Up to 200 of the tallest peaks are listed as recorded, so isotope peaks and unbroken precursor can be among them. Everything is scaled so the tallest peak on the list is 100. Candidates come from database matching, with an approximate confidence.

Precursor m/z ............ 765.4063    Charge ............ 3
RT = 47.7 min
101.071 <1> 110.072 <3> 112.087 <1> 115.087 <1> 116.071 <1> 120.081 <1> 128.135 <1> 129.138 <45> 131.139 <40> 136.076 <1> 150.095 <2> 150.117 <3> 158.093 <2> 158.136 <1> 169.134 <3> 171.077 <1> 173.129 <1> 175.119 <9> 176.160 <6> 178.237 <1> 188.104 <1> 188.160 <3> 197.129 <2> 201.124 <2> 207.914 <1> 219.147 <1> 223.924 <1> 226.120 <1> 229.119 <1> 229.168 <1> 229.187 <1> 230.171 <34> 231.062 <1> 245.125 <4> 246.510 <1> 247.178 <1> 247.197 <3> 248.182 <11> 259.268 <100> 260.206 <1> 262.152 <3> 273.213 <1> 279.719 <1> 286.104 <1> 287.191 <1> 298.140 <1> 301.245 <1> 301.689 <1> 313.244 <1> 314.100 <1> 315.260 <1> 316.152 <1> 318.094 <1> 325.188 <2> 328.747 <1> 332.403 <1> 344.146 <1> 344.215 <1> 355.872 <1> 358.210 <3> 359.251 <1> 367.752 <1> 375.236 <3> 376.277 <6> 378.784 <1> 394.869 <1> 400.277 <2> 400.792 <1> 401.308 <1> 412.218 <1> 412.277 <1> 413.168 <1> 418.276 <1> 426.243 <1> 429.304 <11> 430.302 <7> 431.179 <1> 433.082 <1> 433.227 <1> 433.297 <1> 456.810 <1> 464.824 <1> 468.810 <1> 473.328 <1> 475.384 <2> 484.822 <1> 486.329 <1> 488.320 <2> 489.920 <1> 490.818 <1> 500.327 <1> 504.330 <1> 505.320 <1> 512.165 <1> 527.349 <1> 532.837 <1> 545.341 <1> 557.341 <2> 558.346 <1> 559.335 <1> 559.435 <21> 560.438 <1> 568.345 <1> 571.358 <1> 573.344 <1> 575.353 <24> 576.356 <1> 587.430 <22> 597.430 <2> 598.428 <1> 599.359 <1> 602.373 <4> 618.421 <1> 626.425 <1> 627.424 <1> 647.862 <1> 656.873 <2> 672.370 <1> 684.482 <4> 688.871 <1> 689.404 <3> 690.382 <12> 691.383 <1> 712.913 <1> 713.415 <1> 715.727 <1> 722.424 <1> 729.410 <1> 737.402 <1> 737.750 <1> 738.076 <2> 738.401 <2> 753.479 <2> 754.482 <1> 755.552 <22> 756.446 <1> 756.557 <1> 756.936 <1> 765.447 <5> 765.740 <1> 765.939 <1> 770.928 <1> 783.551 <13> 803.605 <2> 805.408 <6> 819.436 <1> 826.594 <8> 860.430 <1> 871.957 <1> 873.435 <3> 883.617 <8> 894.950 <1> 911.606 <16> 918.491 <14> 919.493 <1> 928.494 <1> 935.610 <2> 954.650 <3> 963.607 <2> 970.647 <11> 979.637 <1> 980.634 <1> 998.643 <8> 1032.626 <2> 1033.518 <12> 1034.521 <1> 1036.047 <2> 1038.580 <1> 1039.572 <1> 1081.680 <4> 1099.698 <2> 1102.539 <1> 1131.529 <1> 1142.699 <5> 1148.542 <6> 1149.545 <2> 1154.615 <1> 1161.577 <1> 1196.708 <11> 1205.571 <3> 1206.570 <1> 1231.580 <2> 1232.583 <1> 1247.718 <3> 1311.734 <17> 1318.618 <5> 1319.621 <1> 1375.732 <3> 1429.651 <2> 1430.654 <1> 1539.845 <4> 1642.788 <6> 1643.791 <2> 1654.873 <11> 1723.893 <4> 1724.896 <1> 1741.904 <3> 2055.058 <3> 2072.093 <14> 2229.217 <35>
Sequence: (+229.16)-K(+229.16)PVQSM(+15.99)N(+0.98)DIDDSIISR isolated at M+1
ID confidence: probable
Lower-ranked matches: nothing close
Mods: a TMT 6/10/11-plex tag on the N-terminus, a TMT 6/10/11-plex tag on K1, oxidation on M6 and deamidation on N7
Formula: C91[13C]8H167N23[15N]2O34S
Calculated monoisotopic mass: 2292.2037 Da
Explained intensity: 55%
Taxon: Bacillus subtilis
Observed mass: 2293.197 Da (M+1 peak)
Interpreted peaks:
y1 175.119
y2 262.152
y3 375.236
y4 488.320
y5 575.353
y6 690.382
y7 805.408
y8 918.491
y9 1033.518
y10 1148.542
b1 587.430
b2 684.482
b3 783.551
b4 911.606
b5 998.643
b6(2+) 573.344
b8 1375.732
y1-NH3 158.093
y2-NH3 245.125
y3-NH3 358.210
y5-H2O 557.341
y6-H2O 672.370
y10-NH3 1131.529
y11-CH4SO 1231.580
y12-CH4SO 1318.618
y15-CH4SO 1642.788
b5-H2O 980.634
b5-H2O(2+) 490.818
b6-CH4SO 1081.680
b7-CH4SO 1196.708
b8-CH4SO 1311.734
b10-CH4SO 1539.845
b11-CH4SO 1654.873
b12-CH4SO 1741.904
b12-NH3(2+) 894.950
a1 559.435
a3 755.552
a4 883.617
a5 970.647
internal DSI-H2O 298.140
internal DSI 316.152
internal DDS 318.094
internal PVQ 325.188
internal N(+0.98)DI 344.146
internal PVQS 412.218
internal IDDS 431.179
Q immonium 101.071
R-NH3 immonium 112.087
whole tag 230.171
tag reporter 128.135
tag reporter 129.138
tag reporter 131.139
y5-H2O 13C 558.346
a1 13C 560.438
y5 13C 576.356
y6 13C 691.383
a3 13C 756.557
y8 13C 919.493
y9 13C 1034.521
y10 13C 1149.545
y11-CH4SO 13C 1232.583
y12-CH4SO 13C 1319.621
y15-CH4SO 13C 1643.791

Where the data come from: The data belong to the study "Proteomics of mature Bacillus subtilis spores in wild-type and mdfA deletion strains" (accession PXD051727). The sample under study is from Bacillus subtilis PY79. Recorded for this sample: strain: PY79; material: mature spores; extract: high pH reversed-phase peptide fraction; fraction: 5. Enzyme used for proteolysis: trypsin. Acquired on Orbitrap Fusion.